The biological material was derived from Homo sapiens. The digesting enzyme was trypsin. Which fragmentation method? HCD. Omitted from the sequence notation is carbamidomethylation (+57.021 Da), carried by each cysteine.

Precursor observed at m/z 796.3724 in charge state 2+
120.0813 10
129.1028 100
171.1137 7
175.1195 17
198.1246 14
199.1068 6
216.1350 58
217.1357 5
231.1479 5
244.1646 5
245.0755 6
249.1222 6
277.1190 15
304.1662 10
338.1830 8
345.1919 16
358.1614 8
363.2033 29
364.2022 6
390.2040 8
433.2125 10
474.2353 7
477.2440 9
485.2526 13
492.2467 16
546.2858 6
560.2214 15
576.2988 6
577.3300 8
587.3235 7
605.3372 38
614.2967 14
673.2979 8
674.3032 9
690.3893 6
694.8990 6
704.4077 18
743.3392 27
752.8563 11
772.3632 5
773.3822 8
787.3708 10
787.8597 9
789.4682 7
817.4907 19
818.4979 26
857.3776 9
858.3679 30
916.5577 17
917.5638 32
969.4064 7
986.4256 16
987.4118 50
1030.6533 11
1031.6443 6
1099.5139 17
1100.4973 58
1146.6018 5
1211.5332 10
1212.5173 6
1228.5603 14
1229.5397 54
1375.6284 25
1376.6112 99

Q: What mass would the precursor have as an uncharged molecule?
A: Computed: 1590.730 Da. Method: (m/z − 1.00728) × 2.

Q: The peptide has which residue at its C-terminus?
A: The residue is arginine (R).

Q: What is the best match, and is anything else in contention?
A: SKFELEN(+0.98)EEFYR - 99%

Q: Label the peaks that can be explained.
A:
y_1 175.1195
y_2 338.1830
y_3 485.2526
y_4 614.2967
y_5 743.3392
y_6 858.3679
y_7 987.4118
y_8 1100.4973
y_9 1229.5397
y_10 1376.6112
y_11(2+) 752.8563
b_2 216.1350
b_3 363.2033
b_4 492.2467
b_5 605.3372
y_7-H2O 969.4064
y_9-H2O 1211.5332
y_9-NH3 1212.5173
b_2-H2O 198.1246
b_2-NH3 199.1068
b_3-H2O 345.1919
b_4-H2O 474.2353
b_5-H2O 587.3235
prec-H2O(2+) 787.3708
prec-NH3(2+) 787.8597
internal FE 277.1190
internal LEN(+0.98) 358.1614
internal FEL 390.2040
immonium F 120.0813
b_2 isotope 217.1357

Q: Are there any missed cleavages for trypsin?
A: 1, after K2.

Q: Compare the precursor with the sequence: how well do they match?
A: Calculated m/z: 796.3674; error: +6.3 ppm.